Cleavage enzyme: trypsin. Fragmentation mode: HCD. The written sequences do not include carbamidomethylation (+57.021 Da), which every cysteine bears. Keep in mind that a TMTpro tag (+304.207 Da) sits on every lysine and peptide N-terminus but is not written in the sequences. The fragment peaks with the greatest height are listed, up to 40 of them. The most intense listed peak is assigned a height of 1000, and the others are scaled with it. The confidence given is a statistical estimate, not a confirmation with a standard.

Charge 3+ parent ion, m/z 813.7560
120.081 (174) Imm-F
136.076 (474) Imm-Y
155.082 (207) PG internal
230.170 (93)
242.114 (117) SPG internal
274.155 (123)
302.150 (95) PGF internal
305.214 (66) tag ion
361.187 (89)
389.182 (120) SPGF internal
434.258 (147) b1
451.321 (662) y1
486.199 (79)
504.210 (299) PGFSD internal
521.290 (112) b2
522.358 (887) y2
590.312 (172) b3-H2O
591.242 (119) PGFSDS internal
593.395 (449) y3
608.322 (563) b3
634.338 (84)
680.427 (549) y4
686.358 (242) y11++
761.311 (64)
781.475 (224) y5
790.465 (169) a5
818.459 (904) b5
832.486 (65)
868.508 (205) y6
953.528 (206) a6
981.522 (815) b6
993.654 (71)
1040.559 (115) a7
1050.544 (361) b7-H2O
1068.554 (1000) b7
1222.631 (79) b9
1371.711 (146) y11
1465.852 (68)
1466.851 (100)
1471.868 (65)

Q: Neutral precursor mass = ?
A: That works out to 2438.246 Da: (m/z − 1.00728) × 3.

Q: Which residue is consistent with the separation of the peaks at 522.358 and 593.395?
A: The gap amounts to 71.037; the matching residue is alanine (A) at residue mass 71.037.

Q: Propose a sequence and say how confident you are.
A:
1. ESSPLYSPGFSDSTSAAK (very high)

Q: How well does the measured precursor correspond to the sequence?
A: The expected m/z is 813.7560, making the error 0.0 ppm.

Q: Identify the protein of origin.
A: Microtubule-associated protein 1B (Map1b, P14873), residues 1787 to 1804.

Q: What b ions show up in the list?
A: b1, b2, b3, b5, b6, b7 and b9.

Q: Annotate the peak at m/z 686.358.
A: Peak m/z 686.358 -> y11++: the last 11 residues (PGFSDSTSAAK), charge 2+.